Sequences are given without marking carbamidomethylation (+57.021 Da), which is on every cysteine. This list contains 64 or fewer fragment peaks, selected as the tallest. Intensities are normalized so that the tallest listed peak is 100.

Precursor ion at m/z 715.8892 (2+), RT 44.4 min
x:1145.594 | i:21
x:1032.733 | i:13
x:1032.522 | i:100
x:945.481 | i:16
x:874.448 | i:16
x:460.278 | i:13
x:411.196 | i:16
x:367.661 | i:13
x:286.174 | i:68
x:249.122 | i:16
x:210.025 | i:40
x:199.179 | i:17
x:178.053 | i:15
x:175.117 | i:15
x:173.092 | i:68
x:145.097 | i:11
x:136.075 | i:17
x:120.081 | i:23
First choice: TALLSAADEVELAK, probable
Formula: C62H107N15O23
Monoisotopic mass: 1429.7664 Da
Precursor error: -1.8 ppm
Matched intensity: 63%
Backbone bonds with an ion: 6 of 13
Order not fixed by the main ion series: T1-A2, A7-V10, E11-K14
Fragment annotation: 145.10 is a2; 173.09 is b2; 286.17 is b3; 460.28 is y4; 874.45 is y8; 945.48 is y9; 1032.52 is y10; 1145.59 is y11

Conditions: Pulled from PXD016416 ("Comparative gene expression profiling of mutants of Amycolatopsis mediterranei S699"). Organism of origin: Amycolatopsis mediterranei S699. Digest: trypsin. The data come from Q Exactive.